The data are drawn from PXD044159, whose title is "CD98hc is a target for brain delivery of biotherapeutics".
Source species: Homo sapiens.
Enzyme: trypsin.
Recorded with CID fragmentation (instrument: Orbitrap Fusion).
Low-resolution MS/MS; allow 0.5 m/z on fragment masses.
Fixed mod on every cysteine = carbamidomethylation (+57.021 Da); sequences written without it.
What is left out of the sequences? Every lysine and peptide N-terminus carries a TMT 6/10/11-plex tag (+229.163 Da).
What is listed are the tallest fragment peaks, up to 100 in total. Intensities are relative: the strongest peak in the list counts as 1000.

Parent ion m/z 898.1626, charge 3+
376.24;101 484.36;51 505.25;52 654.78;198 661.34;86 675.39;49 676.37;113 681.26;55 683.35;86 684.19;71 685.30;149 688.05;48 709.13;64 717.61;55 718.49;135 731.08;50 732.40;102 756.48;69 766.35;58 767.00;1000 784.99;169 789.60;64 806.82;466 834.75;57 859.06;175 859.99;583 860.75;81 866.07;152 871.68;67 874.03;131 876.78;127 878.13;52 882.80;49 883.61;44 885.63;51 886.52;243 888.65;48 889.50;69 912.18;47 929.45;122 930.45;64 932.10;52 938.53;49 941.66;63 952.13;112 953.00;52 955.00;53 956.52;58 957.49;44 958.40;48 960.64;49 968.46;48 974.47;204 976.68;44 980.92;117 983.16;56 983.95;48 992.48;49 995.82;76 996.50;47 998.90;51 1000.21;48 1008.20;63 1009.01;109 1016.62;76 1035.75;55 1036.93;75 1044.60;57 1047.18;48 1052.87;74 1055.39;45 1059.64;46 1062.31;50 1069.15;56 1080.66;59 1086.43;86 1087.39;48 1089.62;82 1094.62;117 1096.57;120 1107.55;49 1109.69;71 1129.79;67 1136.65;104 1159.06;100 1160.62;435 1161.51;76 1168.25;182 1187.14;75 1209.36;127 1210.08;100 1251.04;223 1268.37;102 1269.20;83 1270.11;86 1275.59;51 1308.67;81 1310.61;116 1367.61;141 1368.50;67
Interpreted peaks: 767.00 -> b12++ | 859.99 -> b14++ | 1160.62 -> y8 | 974.47 -> y6 | 1168.25 -> y19++ | 859.06 -> y13++ | 980.92 -> y15++ | 1094.62 -> y18++ | 732.40 -> b5 | 376.24 -> y1 | 661.34 -> b4 | 1089.62 -> y7 | 1016.62 -> y16++ | 1161.51 -> y8 isotope | 1109.69 -> b18++ | 956.52 -> y6-H2O | 717.61 -> y4 | 505.25 -> b2 | 1275.59 -> y9 | 976.68 -> b7 | 957.49 -> y6-H2O isotope
Assignment: QFGVAPFTIARN(deam)ADQEELVK
Reliability: 95%
Chemical formula: C116[13C]8H196N28[15N]2O36; Precursor error: +0.8 ppm; Matched intensity: 36%; Bonds covered: 12 of 19; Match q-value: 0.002; From protein: Collagen alpha-3(VI) chain (COL6A3, P12111); Position in protein: 1361-1380; Precursor neutral mass: 2691.466 Da